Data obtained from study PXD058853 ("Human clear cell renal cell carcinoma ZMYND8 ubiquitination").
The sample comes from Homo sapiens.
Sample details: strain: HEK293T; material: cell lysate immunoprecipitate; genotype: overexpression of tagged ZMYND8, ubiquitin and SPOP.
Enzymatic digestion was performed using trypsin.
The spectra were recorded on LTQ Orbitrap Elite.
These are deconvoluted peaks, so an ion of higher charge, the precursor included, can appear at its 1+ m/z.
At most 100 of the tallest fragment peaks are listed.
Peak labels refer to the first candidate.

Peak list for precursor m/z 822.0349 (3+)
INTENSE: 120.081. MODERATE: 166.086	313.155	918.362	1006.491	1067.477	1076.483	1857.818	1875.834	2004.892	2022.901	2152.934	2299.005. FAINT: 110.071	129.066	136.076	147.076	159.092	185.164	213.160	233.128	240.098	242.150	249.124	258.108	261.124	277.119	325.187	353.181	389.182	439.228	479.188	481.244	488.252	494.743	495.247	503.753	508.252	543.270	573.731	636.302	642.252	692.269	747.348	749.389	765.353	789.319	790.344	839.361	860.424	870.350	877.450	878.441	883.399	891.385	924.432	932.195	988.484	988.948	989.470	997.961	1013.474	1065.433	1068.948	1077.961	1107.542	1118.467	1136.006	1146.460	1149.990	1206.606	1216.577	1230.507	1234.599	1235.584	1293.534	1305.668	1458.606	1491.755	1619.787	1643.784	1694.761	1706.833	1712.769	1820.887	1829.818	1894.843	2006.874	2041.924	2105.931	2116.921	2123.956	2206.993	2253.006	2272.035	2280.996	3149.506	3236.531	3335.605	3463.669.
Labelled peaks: {"F immonium": 120.081, "y1": 166.086, "y2": 313.155, "b17++": 1076.483, "b15-H2O": 1857.818, "b17-H2O++": 1067.477, "b8": 1006.491, "b16": 2022.901, "b15": 1875.834, "b16-H2O": 2004.892, "b18": 2299.005, "b18-H2O": 2280.996, "b8-NH3": 989.470, "b8-H2O": 988.484, "b14-H2O": 1694.761, "b2": 258.108, "b2-H2O": 240.098, "b7-H2O": 860.424, "b14": 1712.769, "b7": 878.441, "y17": 2206.993, "y9": 1230.507, "y11": 1458.606, "b10-H2O": 1216.577, "b6-H2O": 747.348, "internal-LQEH": 508.252, "b3-H2O": 353.181, "b10": 1234.599, "b6": 765.353, "H immonium": 110.071, "internal-FE": 277.119, "b8-H2O++ isotope": 495.247, "internal-PEHDYF": 789.319, "internal-PEHDY": 642.252, "internal-QL": 242.150, "b8-H2O++": 494.743, "internal-PEHD": 479.188, "internal-FE-CO": 249.124, "b8++": 503.753, "b4-H2O": 481.244, "b9-H2O++": 543.270, "Y immonium": 136.076}
Peptide: EQLQEHLQPMPEHDYFEFF (confidence 99%)
Precursor mass error: -0.5 ppm
Share of listed intensity explained: 64%
Cleavages seen: 10 of 18
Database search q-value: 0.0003
Source protein: Regulator of nonsense transcripts 3B (UPF3B, Q9BZI7)
Protein positions: 65-83
Cleavage: one end was not made by the enzyme
Order taken from the database: E1-Q2, L3-H6, P9-M10, P11-D14